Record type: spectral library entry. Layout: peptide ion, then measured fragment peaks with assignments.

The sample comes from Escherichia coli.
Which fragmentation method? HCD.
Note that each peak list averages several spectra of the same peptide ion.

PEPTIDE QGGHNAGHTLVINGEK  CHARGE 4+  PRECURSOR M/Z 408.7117
  (873.50,5.1) "y8"
  (825.34,6.9)
  (772.45,9.4) "y7"
  (742.30,8.4) "b8-NH3"
  (659.37,32.9) "y6"
  (605.24,27.0) "b7-NH3"
  (604.26,5.4) "b7-H2O"
  (603.33,6.3)
  (560.30,39.8) "y5"
  (548.22,7.0) "b6-NH3"
  (543.28,14.3) "y5-NH3"
  (523.26,25.3)
  (506.24,4.4)
  (488.28,14.1)
  (478.72,9.0) "b10-NH3²⁺"
  (478.24,5.8)
  (477.18,14.9) "b5-NH3"
  (469.71,13.3)
  (455.72,10.4)
  (447.22,69.4) "y4"
  (430.19,40.8) "y4-NH3"
  (422.21,4.2)
  (422.18,24.2) "b9-NH3²⁺"
  (414.20,4.8) "internal INGE"
  (413.17,30.1)
  (412.68,8.2)
  (412.18,6.8)
  (400.16,7.8)
  (399.18,6.0)
  (391.21,8.6)
  (381.22,10.8)
  (371.65,11.8) "b8-NH3²⁺"
  (363.14,14.1) "b4-NH3"
  (362.16,4.7) "b4-H2O"
  (357.66,15.7)
  (357.16,8.6)
  (335.15,19.0)
  (333.18,48.0) "y3"
  (308.17,4.9)
  (301.79,60.7)
  (301.11,18.8) "internal NGE"
  (296.14,35.2) "internal GHT"
  (285.16,4.1) "internal ING"
  (284.09,5.4)
  (278.12,4.0) "internal GHT-H2O"
  (276.15,7.7) "y2"
  (263.14,7.5)
  (261.16,21.1)
  (258.14,20.8) "y2-H2O"
  (245.08,30.0)
  (244.13,4.1)
  (240.13,9.4)
  (239.11,39.9)
  (235.14,21.3)
  (234.10,4.1)
  (228.13,10.9)
  (227.07,11.3)
  (226.12,11.8)
  (221.10,6.1)
  (215.14,7.6)
  (212.10,20.5)
  (195.09,38.4)
  (187.14,22.0)
  (185.16,10.8)
  (175.12,5.7)
  (172.07,16.1)
  (167.09,24.5) "y3²⁺"
  (159.08,4.2)
  (147.11,100.0) "y1"
  (141.07,4.6)
  (136.08,37.9)
  (130.09,62.2) "y1-NH3"
  (129.10,97.0) "y1-H2O"
  (124.56,13.4)
  (124.55,15.9)
  (124.54,23.7)
  (124.54,31.3)
  (124.53,46.6)
  (124.52,60.1)
  (124.51,55.0)
  (124.50,66.0)
  (124.50,13.5)
  (124.49,62.4)
  (124.48,38.5)
  (124.47,22.7)
  (124.46,9.2)
  (120.08,16.4)
Estimated confidence: almost certain